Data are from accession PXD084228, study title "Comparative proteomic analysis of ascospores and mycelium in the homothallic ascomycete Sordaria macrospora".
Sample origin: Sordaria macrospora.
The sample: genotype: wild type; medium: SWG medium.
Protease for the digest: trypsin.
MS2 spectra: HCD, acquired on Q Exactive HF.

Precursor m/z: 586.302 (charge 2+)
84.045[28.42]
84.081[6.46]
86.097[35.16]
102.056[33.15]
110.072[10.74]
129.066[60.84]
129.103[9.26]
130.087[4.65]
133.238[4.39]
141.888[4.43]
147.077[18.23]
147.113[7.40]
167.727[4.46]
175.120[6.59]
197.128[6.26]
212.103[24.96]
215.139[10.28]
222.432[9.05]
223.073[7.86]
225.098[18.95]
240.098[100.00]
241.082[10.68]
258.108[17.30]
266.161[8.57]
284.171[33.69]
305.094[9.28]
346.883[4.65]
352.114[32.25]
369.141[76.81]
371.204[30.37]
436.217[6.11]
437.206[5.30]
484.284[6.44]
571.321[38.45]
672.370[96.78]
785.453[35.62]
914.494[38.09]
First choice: EQEITSLSHK (confidence 0.99)
Chemical formula: C49H82N14O19
Share of listed intensity explained: 77%
Bond coverage: 8 of 9
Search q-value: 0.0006
Source protein: Tropomyosin (SMACR_07536, A0A8S9A0W7)
Measured neutral mass: 1170.589 Da
Order not shown by the fragments: E1-Q2
Annotated peaks: 84.045 is imm E-H2O; 84.081 is imm K-NH3; 86.097 is imm L/I; 102.056 is a1; 110.072 is imm H; 129.103 is y1-H2O; 130.087 is y1-NH3; 147.113 is y1; 197.128 is internal IT-H2O; 215.139 is internal IT; 225.098 is internal SH; 240.098 is b2-H2O; 241.082 is b2-NH3; 258.108 is b2; 266.161 is y2-H2O; 284.171 is y2; 369.141 is b3-H2O; 371.204 is y3; 484.284 is y4; 571.321 is y5; 672.370 is y6; 785.453 is y7; 914.494 is y8